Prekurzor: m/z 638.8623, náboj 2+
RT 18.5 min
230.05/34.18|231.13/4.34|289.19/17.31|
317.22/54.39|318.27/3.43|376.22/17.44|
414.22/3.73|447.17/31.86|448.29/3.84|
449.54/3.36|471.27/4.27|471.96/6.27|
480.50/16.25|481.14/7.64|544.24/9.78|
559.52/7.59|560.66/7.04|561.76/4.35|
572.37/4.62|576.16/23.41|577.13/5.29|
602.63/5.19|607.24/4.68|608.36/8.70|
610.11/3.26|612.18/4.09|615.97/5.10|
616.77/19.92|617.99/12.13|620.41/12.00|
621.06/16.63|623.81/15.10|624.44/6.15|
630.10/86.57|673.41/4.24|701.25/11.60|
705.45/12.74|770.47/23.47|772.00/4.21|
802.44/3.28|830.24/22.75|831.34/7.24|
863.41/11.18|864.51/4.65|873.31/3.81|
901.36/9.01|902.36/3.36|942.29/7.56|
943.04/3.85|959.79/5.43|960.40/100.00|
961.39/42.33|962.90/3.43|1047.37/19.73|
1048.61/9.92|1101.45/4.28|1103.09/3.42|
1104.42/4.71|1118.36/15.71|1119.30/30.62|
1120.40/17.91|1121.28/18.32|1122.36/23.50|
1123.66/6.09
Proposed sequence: (+229.16)-SPGTEEAK(+229.16)
Certainty: confident, 99%
Next best: none in contention
Mods: a TMT 6/10/11-plex tag on the N-terminus and a TMT 6/10/11-plex tag on K8
Molecular formula: C49[13C]8H95N11[15N]2O19
Monoisotopic mass: 1275.7076 Da
Precursor error: +1.9 ppm
Backbone bonds with an ion: 7 of 7
Measured neutral mass: 1275.710 Da
Order taken from the database: none
Peak annotations: y1 = 376.22 | y2 = 447.17 | y3 = 576.16 | y4 = 705.45 | y6 = 863.41 | y7 = 960.40 | b1 = 317.22 | b2 = 414.22 | b3 = 471.27 | b4 = 572.37 | b5 = 701.25 | b6 = 830.24 | b7 = 901.36 | y7-18 = 942.29 | a1 = 289.19 | a4 = 544.24 | a7 = 873.31 | precursor-18^2+ = 630.10 | y2 iso1 = 448.29 | y3 iso1 = 577.13 | b6 iso1 = 831.34 | y6 iso1 = 864.51 | b7 iso1 = 902.36 | y7 iso1 = 961.39

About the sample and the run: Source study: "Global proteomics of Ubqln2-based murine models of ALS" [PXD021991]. Species in the dataset: Homo sapiens and Mus musculus. Conditions of this sample: material: hippocampus; tmt channels: Ubqln2 knockout and wild type littermates mixed; method: TMT10-plex SPS-MS3, Orbitrap Fusion; fraction: 8. Proteins were subjected to digestion with trypsin. Frag. method: CID. MS2 resolution: low (0.5 m/z tolerance).